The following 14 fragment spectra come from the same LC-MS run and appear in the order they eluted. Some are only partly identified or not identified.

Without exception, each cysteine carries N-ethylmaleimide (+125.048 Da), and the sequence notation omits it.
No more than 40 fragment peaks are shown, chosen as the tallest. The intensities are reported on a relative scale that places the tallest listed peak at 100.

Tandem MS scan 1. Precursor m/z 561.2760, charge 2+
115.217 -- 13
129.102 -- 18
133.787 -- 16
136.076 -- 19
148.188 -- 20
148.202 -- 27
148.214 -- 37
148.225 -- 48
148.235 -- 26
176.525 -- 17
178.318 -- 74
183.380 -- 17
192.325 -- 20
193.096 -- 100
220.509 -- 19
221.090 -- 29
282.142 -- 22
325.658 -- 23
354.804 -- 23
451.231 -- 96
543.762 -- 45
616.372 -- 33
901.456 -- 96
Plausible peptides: no reliable match

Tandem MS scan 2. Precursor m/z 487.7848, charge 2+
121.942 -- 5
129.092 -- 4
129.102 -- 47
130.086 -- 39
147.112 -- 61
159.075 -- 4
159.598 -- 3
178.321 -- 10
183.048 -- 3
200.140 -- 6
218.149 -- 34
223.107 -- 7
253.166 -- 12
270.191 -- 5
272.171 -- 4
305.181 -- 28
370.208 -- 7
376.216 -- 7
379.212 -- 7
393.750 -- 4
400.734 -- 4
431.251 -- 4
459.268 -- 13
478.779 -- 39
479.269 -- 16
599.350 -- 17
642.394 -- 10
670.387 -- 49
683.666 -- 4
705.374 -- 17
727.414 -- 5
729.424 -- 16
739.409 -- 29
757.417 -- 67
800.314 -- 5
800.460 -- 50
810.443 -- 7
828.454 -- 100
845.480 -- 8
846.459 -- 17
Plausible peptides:
1. LRSELASAK (prob. 90%)
Chemical formula: C41H75N13O14; Cleavages seen: 5 of 8
Interpreted peaks:
| m/z | ion |
|---|---|
| 129.102 | y1-H2O+ |
| 130.086 | y1-NH3+ |
| 147.112 | y1+ |
| 159.075 | internal-AS |
| 200.140 | y2-H2O+ |
| 218.149 | y2+ |
| 253.166 | b2-NH3+ |
| 270.191 | b2+ |
| 305.181 | y3+ |
| 370.208 | b7-H2O++ |
| 376.216 | y4+ |
| 379.212 | b7++ |
| 478.779 | precursor-H2O++ |
| 479.269 | precursor-NH3++ |
| 599.350 | b5+ |
| 642.394 | a6+ |
| 670.387 | b6+ |
| 705.374 | y7+ |
| 729.424 | a7+ |
| 739.409 | b7-H2O+ |
| 757.417 | b7+ |
| 800.460 | a8+ |
| 810.443 | b8-H2O+ |
| 828.454 | b8+ |

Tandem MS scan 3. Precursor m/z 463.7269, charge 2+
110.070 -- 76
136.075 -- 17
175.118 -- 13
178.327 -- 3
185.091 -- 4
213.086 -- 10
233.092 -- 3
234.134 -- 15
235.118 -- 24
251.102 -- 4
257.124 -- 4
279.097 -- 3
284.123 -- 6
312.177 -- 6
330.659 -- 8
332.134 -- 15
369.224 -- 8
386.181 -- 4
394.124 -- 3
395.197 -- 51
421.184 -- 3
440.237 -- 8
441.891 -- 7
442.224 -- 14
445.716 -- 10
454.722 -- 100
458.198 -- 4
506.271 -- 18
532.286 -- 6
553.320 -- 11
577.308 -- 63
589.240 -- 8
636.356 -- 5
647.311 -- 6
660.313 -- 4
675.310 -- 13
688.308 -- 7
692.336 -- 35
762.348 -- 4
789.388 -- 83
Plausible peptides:
1. HPDAPSFR (prob. 90%)
Chemical formula: C41H59N13O12; Cleavages seen: 5 of 7
Interpreted peaks:
| m/z | ion |
|---|---|
| 110.070 | H immonium |
| 175.118 | y1+ |
| 185.091 | internal-PS |
| 213.086 | internal-PD |
| 235.118 | b2+ |
| 284.123 | internal-PDA |
| 332.134 | b3-H2O+ |
| 395.197 | y7++ |
| 421.184 | b4+ |
| 454.722 | precursor-H2O++ |
| 506.271 | y4+ |
| 577.308 | y5+ |
| 675.310 | y6-NH3+ |
| 692.336 | y6+ |
| 789.388 | y7+ |

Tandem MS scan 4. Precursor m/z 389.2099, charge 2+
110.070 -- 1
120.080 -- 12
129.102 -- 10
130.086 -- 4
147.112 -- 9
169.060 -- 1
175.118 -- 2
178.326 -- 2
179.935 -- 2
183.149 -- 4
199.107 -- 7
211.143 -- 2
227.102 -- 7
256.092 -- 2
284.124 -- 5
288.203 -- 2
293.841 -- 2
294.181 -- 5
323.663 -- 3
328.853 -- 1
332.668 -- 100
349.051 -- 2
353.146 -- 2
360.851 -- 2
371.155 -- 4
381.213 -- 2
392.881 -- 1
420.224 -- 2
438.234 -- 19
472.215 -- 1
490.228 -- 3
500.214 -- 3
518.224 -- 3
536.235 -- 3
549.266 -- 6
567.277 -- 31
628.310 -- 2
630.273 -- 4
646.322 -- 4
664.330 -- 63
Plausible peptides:
1. LPEGSFK (prob. 98%)
Chemical formula: C36H56N8O11; Cleavages seen: 6 of 6
Interpreted peaks:
| m/z | ion |
|---|---|
| 120.080 | F immonium |
| 129.102 | y1-H2O+ |
| 130.086 | y1-NH3+ |
| 147.112 | y1+ |
| 183.149 | a2+ |
| 199.107 | internal-PE-CO |
| 211.143 | b2+ |
| 227.102 | internal-PE |
| 284.124 | internal-PEG |
| 294.181 | y2+ |
| 323.663 | y6-H2O++ |
| 332.668 | y6++ |
| 371.155 | internal-PEGS |
| 381.213 | y3+ |
| 420.224 | y4-H2O+ |
| 438.234 | y4+ |
| 518.224 | internal-PEGSF |
| 549.266 | y5-H2O+ |
| 567.277 | y5+ |
| 646.322 | y6-H2O+ |
| 664.330 | y6+ |

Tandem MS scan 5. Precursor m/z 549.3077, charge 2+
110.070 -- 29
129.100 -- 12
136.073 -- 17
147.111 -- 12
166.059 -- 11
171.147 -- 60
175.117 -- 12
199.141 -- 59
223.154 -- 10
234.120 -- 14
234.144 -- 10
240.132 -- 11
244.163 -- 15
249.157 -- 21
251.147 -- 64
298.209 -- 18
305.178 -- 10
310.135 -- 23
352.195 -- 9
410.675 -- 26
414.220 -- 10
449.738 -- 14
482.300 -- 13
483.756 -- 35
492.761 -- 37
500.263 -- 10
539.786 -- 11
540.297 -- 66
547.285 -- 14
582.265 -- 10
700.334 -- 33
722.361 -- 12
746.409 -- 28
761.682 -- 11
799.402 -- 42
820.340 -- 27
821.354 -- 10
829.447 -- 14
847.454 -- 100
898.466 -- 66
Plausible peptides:
1. LHTTYPLPR (prob. 85%)
2. none of these (prob. 15%)
Chemical formula: C51H80N14O13; Cleavages seen: 5 of 8; Protein: Proteophosphoglycan ppg4 (FGENESH: predicted gene_13.64, A0A0K3CN24); Species: Rhodotorula toruloides
Interpreted peaks:
| m/z | ion |
|---|---|
| 110.070 | H immonium |
| 136.073 | Y immonium |
| 175.117 | y1+ |
| 223.154 | a2+ |
| 251.147 | b2+ |
| 352.195 | b3+ |
| 482.300 | y4+ |
| 483.756 | y8-H2O++ |
| 492.761 | y8++ |
| 540.297 | precursor-H2O++ |
| 746.409 | y6+ |
| 829.447 | y7-H2O+ |
| 847.454 | y7+ |
Probably co-isolated: VVVVMDHVAK [z=2] - y1+ 147.111, b2+ 199.141, b3+ 298.209, y6+ 700.334, y7+ 799.402, y8+ 898.466

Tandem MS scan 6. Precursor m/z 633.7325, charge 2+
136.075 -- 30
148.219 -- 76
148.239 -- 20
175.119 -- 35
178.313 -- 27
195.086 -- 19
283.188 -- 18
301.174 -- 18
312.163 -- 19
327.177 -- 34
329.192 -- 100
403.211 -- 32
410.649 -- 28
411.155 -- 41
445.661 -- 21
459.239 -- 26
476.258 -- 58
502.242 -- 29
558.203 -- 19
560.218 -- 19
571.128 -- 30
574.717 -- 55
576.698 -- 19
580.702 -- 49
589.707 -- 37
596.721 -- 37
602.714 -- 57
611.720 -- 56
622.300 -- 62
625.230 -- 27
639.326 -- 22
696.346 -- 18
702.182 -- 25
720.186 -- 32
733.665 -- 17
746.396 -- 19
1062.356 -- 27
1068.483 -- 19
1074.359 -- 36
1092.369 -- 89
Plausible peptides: none found

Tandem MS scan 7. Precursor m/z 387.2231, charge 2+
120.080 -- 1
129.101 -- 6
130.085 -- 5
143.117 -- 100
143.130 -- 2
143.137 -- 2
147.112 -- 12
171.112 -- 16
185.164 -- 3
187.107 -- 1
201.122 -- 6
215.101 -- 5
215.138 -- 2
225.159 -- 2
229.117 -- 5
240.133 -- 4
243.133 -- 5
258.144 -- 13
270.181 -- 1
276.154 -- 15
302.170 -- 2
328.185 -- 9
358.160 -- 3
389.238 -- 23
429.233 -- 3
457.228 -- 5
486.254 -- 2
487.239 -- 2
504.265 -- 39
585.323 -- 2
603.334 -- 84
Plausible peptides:
1. GLVDLEK (prob. 90%)
Chemical formula: C34H60N8O12; Cleavages seen: 5 of 6; Protein: Fatty acid synthase subunit alpha (FGENESH: predicted gene_1.360, A0A0K3C4G6); Species: Rhodotorula toruloides
Interpreted peaks:
| m/z | ion |
|---|---|
| 129.101 | y1-H2O+ |
| 130.085 | y1-NH3+ |
| 143.117 | a2+ |
| 147.112 | y1+ |
| 171.112 | b2+ |
| 187.107 | internal-VD-CO |
| 201.122 | internal-DL-CO |
| 215.101 | internal-VD |
| 215.138 | internal-LE-CO |
| 229.117 | internal-DL |
| 243.133 | internal-LE |
| 258.144 | y2-H2O+ |
| 270.181 | b3+ |
| 276.154 | y2+ |
| 302.170 | y5++ |
| 328.185 | internal-LVD |
| 358.160 | internal-DLE |
| 389.238 | y3+ |
| 457.228 | internal-VDLE |
| 486.254 | y4-H2O+ |
| 487.239 | y4-NH3+ |
| 504.265 | y4+ |
| 585.323 | y5-H2O+ |
| 603.334 | y5+ |

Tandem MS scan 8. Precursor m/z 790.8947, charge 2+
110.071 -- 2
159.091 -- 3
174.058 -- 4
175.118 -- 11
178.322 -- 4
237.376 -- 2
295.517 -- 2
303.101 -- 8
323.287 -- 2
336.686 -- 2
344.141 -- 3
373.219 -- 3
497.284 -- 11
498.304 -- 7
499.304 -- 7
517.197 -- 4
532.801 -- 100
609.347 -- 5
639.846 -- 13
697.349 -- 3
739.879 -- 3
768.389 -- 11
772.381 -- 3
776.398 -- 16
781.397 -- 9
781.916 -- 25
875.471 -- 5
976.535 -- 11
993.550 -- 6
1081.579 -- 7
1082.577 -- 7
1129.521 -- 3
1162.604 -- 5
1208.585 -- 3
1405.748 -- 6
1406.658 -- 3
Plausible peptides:
1. [+42.0106]-MEVDAPAAQPRPTR (prob. 90%)
Chemical formula: C66H109N21O22S; Cleavages seen: 6 of 13
Interpreted peaks:
| m/z | ion |
|---|---|
| 174.058 | b1+ |
| 175.118 | y1+ |
| 303.101 | b2+ |
| 373.219 | y3+ |
| 497.284 | y9++ |
| 517.197 | b4+ |
| 532.801 | y10++ |
| 609.347 | y5-NH3+ |
| 639.846 | y12++ |
| 976.535 | y9-NH3+ |
| 993.550 | y9+ |
| 1162.604 | y11-NH3+ |
| 1208.585 | b11+ |
| 1406.658 | b13+ |

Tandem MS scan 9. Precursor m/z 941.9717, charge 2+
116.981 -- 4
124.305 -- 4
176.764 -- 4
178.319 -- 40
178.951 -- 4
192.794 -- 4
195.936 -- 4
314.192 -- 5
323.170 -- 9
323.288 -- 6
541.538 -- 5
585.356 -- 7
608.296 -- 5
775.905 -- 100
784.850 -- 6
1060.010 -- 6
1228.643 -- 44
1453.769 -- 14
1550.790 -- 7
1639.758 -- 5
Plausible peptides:
1. ASSSPPQPETAASSPILDK (prob. 60%)
2. none of these (prob. 40%)
Interpreted peaks:
| m/z | ion |
|---|---|
| 323.170 | internal-PPQ |
| 585.356 | y5+ |
| 775.905 | y15++ |
| 1228.643 | y12+ |
| 1453.769 | y14+ |
| 1550.790 | y15+ |

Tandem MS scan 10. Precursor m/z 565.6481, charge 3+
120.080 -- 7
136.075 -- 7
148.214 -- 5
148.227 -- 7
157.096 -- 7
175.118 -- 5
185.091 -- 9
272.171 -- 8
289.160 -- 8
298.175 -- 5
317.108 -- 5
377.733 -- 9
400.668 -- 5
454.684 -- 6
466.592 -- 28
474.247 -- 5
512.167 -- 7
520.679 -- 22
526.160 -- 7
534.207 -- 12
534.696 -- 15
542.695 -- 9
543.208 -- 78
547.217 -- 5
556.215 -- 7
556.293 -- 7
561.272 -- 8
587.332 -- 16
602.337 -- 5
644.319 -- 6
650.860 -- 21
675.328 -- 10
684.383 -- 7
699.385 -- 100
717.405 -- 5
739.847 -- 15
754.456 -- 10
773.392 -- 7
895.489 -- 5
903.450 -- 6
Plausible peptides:
1. SPIPPGPSHAPQVLAAR (prob. 90%)
Chemical formula: C76H123N23O21; Cleavages seen: 6 of 16
Interpreted peaks:
| m/z | ion |
|---|---|
| 157.096 | a2+ |
| 175.118 | y1+ |
| 185.091 | b2+ |
| 298.175 | b3+ |
| 377.733 | y7++ |
| 466.592 | y14+++ |
| 602.337 | y12++ |
| 650.860 | y13++ |
| 699.385 | y14++ |
| 754.456 | y7+ |

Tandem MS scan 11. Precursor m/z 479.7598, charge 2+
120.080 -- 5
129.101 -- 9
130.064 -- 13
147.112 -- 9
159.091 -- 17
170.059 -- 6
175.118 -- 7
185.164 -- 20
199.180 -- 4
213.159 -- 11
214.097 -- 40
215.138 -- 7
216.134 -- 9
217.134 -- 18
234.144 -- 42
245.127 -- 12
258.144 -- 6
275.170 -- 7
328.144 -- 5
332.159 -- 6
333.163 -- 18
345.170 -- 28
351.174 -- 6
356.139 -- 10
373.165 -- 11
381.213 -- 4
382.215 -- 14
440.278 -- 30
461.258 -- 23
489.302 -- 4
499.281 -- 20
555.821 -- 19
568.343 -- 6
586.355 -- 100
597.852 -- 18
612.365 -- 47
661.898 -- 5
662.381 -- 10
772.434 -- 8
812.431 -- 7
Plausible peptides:
1. WWPTIQK (prob. 90%)
Chemical formula: C48H67N11O10; Cleavages seen: 5 of 6
Interpreted peaks:
| m/z | ion |
|---|---|
| 129.101 | y1-H2O+ |
| 147.112 | y1+ |
| 159.091 | W immonium |
| 258.144 | y2-NH3+ |
| 275.170 | y2+ |
| 345.170 | a2+ |
| 373.165 | b2+ |
| 489.302 | y4+ |
| 568.343 | y5-H2O+ |
| 586.355 | y5+ |
| 772.434 | y6+ |

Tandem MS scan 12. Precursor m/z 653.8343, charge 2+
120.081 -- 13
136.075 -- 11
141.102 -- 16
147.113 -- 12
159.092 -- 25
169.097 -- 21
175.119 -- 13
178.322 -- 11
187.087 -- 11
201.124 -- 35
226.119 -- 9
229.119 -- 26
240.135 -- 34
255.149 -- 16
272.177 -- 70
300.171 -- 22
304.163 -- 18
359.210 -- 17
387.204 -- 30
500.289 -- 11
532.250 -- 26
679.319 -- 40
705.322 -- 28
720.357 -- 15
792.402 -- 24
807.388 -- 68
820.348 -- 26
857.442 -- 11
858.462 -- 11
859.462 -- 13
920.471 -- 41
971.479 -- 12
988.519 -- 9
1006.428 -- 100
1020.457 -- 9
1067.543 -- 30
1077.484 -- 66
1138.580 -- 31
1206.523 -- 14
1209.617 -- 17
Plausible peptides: unknown

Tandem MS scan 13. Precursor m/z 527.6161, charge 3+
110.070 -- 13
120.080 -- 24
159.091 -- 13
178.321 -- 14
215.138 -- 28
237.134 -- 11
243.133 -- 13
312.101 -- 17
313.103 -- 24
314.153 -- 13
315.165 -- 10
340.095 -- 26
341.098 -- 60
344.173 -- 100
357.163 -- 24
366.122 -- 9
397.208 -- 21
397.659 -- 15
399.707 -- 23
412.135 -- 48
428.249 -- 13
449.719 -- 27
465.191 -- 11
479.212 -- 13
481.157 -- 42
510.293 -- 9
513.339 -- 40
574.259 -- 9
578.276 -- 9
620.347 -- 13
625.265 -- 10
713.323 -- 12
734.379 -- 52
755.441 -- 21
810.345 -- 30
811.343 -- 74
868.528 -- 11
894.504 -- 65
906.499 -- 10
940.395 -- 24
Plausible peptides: unassigned

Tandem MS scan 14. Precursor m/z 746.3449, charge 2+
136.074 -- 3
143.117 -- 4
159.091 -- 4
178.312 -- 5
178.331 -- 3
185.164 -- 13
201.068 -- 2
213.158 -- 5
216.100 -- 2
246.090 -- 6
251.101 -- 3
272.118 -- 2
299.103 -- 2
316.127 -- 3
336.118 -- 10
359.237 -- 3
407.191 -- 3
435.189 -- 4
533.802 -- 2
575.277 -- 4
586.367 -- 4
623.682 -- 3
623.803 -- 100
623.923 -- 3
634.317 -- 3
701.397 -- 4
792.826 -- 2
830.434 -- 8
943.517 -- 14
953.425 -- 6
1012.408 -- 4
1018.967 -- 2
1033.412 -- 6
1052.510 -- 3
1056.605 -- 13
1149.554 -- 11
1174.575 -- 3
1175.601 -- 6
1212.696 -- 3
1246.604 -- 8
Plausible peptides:
1. MNPPVGFDSWWR (prob. 85%)
2. none of these (prob. 15%)
Chemical formula: C70H94N18O17S; Cleavages seen: 5 of 11
Interpreted peaks:
| m/z | ion |
|---|---|
| 159.091 | W immonium |
| 246.090 | b2+ |
| 575.277 | y9++ |
| 623.803 | y10++ |
| 634.317 | y4+ |
| 953.425 | y7+ |
| 1052.510 | y8+ |
| 1149.554 | y9+ |
| 1246.604 | y10+ |

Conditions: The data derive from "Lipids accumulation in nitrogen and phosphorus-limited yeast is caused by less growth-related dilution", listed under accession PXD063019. Species in the dataset: Yarrowia lipolytica and Rhodotorula toruloides. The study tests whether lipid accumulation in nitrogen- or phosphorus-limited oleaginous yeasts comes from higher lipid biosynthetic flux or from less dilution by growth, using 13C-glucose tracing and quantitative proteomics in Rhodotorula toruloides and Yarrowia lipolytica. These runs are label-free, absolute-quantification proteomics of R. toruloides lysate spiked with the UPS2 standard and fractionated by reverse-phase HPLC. Recorded for this sample: strain: IFO0880; material: cells; method: label-free data-dependent acquisition, Orbitrap Fusion Lumos. The peptides come from proteins digested with trypsin. Fragmentation | HCD.